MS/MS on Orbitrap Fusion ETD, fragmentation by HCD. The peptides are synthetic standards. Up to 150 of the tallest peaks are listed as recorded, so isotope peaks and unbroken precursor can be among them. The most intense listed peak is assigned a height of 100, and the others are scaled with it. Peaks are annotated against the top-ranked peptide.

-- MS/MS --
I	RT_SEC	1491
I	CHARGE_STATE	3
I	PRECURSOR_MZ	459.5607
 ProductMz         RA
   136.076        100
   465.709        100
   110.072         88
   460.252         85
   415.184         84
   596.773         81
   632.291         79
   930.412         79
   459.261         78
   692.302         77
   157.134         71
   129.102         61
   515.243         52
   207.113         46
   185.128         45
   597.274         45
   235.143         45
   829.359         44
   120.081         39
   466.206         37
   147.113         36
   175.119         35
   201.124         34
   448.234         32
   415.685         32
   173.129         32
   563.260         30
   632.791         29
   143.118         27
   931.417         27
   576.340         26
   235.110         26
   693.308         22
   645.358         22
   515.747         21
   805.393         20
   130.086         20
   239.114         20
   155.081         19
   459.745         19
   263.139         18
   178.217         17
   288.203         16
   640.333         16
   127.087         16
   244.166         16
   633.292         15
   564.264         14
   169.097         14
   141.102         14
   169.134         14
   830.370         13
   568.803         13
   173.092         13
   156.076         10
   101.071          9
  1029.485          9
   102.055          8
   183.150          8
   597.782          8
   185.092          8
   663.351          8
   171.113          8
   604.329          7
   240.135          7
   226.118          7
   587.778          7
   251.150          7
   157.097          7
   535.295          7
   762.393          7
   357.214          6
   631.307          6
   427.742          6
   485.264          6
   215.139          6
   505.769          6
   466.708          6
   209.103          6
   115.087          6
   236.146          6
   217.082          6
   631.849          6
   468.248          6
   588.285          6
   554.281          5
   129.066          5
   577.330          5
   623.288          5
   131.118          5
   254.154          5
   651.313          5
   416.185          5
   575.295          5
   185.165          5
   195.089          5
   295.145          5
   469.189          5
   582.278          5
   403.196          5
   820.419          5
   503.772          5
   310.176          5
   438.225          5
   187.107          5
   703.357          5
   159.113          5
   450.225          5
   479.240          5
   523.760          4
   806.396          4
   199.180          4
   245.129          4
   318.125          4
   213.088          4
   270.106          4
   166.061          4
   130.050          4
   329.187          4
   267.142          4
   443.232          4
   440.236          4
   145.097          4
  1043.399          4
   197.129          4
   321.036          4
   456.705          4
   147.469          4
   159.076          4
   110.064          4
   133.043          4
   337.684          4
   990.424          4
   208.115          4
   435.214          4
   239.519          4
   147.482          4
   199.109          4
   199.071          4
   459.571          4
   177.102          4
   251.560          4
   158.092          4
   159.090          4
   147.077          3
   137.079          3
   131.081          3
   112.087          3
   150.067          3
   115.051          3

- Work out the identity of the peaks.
  y1 (175.12), y3 (448.23), y4 (563.26), y5 (692.30), y6 (829.36), y6^2+ (415.18), y7 (930.41), y7^2+ (465.71), y8 (1029.49), y8^2+ (515.24), y9^2+ (596.77), y10^2+ (632.29), b2 (185.13), y1-17 (158.09), y2-17 (318.13), y7-18^2+ (456.71), y10-18^2+ (623.29), a2 (157.13), int(VT-28) (173.13), int(VT) (201.12), int(AY-28) (207.11), int(AY) (235.11), int(YV-28) (235.14), int(TH) (239.11), int(YV) (263.14), E immonium (102.06), H immonium (110.07), R-17 immonium (112.09), C(cam) immonium (133.04), Y immonium (136.08), Y immonium isotope (137.08), int(AY-28) isotope (208.12), int(YV-28) isotope (236.15), y6^2+ isotope (415.69), y6^2+ 2nd isotope (416.19), y7^2+ isotope (466.21), y7^2+ 2nd isotope (466.71), y8^2+ isotope (515.75), y4 isotope (564.26), y9^2+ isotope (597.27), y9^2+ 2nd isotope (597.78), y10^2+ isotope (632.79), y10^2+ 2nd isotope (633.29), y5 isotope (693.31), y6 isotope (830.37), y7 isotope (931.42)

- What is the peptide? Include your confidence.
  LAYVTHEDIC[+57.0215]R (99%)

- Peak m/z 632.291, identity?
  For m/z 632.291, the assignment is y10^2+: the last 10 residues (AYVTHEDICR), charge 2+.

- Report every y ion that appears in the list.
  y1, y3, y4, y5, y6, y7, y8, y9 and y10.